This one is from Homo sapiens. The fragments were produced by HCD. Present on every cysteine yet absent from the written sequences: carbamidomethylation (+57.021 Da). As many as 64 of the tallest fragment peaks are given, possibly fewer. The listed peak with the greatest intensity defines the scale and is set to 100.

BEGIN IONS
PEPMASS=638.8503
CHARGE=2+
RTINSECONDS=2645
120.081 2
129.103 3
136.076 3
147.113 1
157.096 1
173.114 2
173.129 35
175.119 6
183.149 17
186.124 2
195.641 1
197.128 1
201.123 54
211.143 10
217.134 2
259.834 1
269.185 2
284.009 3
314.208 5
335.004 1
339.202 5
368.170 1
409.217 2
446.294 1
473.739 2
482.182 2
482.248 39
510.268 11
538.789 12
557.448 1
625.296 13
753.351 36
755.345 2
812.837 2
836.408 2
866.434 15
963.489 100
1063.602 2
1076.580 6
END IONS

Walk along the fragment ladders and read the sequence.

Neutral precursor mass: 1275.686 Da, from m/z 638.8503 at charge 2+.

y series read C-terminus first; origin at water plus a proton (19.018):
y1 175.119: +156.101 = R
y3 409.217: +234.098 = a mass that would fit A + Y, or F + S, or H + P
y4 510.268: +101.051 = T
y5 625.296: +115.028 = D
y6 753.351: +128.055 = Q
y7 866.434: +113.083 = L/I
y8 963.489: +97.055 = P
y9 1076.580: +113.091 = L/I
Delta mass, final y ion to intact peptide (MH+): 200.11 = a mass that would fit L/I + S, or T + V

Beginning at a proton (1.007), read the b ions from the N-terminus:
b2 201.123: +200.116 = a mass that would fit L/I + S, or T + V
b3 314.208: +113.085 = L/I

That gives [200.116]LPLQDT[234.098]R; these steps do not settle the rest. I and L are not distinguished.

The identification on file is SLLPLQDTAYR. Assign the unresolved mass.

200.116 = SL (calculated 200.116)
234.098 = AY (calculated 234.100)
Total: 1275.682 Da calculated, 1275.686 Da from the precursor.

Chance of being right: 0.99
Fragment ions:
ion	m/z
y8	963.489
b2	201.123
y8++	482.248
y6	753.351
a2	173.129
int(LP-CO)	183.149
y7	866.434
y5	625.296
y9++	538.789
y4	510.268
int(LP)	211.143
y1	175.119
y9	1076.580
int(PLQ)	339.202
b3	314.208
imm. Y	136.076
y8-NH3++	473.739
y3	409.217
y6-H2O++	368.170